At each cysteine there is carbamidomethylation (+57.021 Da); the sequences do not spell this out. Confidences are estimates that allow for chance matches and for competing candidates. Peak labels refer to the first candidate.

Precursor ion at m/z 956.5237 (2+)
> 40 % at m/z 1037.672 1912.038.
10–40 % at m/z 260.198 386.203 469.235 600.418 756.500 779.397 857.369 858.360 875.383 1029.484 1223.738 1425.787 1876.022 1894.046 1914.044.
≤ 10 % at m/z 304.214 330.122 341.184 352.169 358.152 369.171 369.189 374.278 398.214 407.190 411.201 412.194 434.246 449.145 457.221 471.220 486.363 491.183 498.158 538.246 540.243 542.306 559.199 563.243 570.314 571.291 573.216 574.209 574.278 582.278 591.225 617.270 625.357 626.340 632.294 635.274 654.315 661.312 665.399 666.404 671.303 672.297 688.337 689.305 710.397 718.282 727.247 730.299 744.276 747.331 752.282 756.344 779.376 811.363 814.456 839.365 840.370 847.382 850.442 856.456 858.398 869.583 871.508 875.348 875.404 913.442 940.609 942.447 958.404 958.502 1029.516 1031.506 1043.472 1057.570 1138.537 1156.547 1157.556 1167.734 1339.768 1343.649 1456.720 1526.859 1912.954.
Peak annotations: {"y2 +LK": 260.198, "y4 +II": 486.363, "y5 +N": 600.418, "y7 +GV": 756.500, "y8 +I": 869.583, "y9 +A": 940.609, "y10 +P": 1037.672, "y12 +GE": 1223.738, "y14 +SD": 1425.787, "y15 +T": 1526.859, "y16(2+) +T": 814.456, "b4": 386.203, "b6 +TS": 574.278, "b7 +D": 689.305, "b9 +GE": 875.383, "b11 +PA": 1043.472, "b12 +I": 1156.547, "b4-17": 369.171, "b5-18": 469.235, "b7-18": 671.303, "b9-18": 857.369, "b9-17": 858.360, "b12-18": 1138.537, "a7": 661.312, "a9": 847.382, "prec": 1912.038, "b12+i": 1157.556}
Leading candidate: GNITTSDGEPAIGVNIILK
Estimated confidence: high
Alternatives: n/a
Modifications: none; Formula: C83H142N22O29; Calculated monoisotopic mass: 1911.0313 Da; Mass error: +0.8 ppm; Explained intensity: 51%; Backbone bonds with an ion: 12 of 18; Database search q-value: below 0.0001; Measured neutral mass: 1911.033 Da
Likely interfering peptide: GNWVLTNVSYPGSDYIK, charge 2, m/z 956.97; its peaks: b3 358.152, b4 457.221, y7 779.397, y9 1029.484, y12 1343.649

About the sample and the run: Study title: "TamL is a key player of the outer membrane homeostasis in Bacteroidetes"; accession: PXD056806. Sampled organism(s): Flavobacterium johnsoniae. Recorded for this sample: medium: CYE medium. Enzyme: trypsin. Mass spectrometer used: timsTOF Pro.